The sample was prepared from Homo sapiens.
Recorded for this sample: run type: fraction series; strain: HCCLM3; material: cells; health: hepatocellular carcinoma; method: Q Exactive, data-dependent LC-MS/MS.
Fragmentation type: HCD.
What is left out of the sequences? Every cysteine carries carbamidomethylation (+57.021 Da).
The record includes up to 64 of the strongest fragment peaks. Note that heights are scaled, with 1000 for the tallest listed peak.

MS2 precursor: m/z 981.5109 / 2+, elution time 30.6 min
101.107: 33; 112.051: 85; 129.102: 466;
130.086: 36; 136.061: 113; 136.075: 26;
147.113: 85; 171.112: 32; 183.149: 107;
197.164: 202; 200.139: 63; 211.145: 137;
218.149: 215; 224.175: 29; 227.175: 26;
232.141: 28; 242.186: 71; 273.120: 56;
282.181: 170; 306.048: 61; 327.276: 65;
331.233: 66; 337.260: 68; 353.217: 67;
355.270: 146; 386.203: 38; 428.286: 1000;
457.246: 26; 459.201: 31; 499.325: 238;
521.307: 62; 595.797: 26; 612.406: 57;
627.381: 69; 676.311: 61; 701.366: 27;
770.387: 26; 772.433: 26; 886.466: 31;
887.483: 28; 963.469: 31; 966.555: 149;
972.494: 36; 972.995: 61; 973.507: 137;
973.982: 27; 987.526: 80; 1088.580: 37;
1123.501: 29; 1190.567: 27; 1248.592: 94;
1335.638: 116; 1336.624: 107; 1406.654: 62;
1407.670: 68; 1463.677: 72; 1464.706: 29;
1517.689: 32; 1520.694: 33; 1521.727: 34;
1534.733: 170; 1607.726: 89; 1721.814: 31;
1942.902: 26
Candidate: KIISNASCTTNCLAPLAK
ID confidence: 99%
Modifications: only the fixed ones; Chemical formula: C82H144N24O27S2; Precursor mass error: -0.1 ppm; Intensity explained: 75%; Organism: Homo sapiens; Neutral mass: 1961.007 Da
Identified fragments:
ion	m/z
a1	101.107
y1-H2O	129.102
y1-NH3	130.086
y1	147.113
int(PL-CO)	183.149
y2-H2O	200.139
int(PL)	211.145
y2	218.149
b2-H2O	224.175
int(II)	227.175
b2	242.186
int(SNA)	273.120
int(LAP)	282.181
a3	327.276
y3	331.233
b3-H2O	337.260
int(APLA)	353.217
b3	355.270
int(ISNA)	386.203
y4	428.286
int(NCLA)	459.201
y5	499.325
b11(2+)	595.797
y6	612.406
b6	627.381
y7	772.433
y8	886.466
prec-H2O(2+)	972.494
prec-NH3(2+)	972.995
y9	987.526
y10	1088.580
b11	1190.567
y11	1248.592
y12	1335.638
y13	1406.654
b13	1463.677
b14-NH3	1517.689
y14	1520.694
b14	1534.733
y15	1607.726